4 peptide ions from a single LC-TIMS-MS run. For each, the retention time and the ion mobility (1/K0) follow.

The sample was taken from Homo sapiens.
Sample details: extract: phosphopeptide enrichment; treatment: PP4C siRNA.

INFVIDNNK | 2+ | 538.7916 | 25.2 min | 0.838
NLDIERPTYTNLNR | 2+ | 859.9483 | 23.5 min | 1.106
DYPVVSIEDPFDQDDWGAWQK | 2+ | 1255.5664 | 42.0 min | 1.253
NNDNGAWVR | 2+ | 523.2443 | 14.2 min | 0.823